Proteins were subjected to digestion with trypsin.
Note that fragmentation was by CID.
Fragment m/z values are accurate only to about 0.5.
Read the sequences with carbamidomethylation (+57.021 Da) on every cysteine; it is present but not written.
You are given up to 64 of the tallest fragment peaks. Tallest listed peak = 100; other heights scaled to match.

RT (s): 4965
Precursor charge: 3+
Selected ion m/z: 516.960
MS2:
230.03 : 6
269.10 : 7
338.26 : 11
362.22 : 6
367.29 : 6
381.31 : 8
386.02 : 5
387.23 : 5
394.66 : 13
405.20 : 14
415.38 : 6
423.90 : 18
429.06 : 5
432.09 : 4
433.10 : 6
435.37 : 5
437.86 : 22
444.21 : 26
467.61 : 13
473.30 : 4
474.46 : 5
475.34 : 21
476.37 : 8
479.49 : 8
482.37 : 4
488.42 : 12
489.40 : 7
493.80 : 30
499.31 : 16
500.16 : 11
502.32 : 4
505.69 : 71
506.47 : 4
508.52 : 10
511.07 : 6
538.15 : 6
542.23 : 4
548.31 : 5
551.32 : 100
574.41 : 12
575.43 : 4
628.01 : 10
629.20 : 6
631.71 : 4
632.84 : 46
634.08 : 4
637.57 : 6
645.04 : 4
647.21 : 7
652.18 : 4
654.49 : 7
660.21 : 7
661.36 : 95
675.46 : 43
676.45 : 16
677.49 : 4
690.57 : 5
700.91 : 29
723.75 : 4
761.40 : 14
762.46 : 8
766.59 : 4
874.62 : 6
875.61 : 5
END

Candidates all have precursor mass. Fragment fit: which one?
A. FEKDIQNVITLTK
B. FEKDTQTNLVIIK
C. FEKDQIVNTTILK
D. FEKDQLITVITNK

Answer: D
Matches (b and y ions) = 9 for A, 4 for B, 9 for C and 15 for D.

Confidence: 0.99
Interpreted peaks: 338.26 (y6++), 362.22 (y3), 381.31 (b6++), 387.23 (b3-H2O), 394.66 (y7++), 405.20 (b3), 437.86 (b7++), 475.34 (y4), 476.37 (y4 M+1), 479.49 (b8-H2O++), 488.42 (b8++), 502.32 (b4-H2O), 574.41 (y5), 575.43 (y5 M+1), 628.01 (y11-H2O++), 645.04 (b11++), 675.46 (y6), 676.45 (y6 M+1), 761.40 (b6), 762.46 (b6 M+1), 874.62 (b7)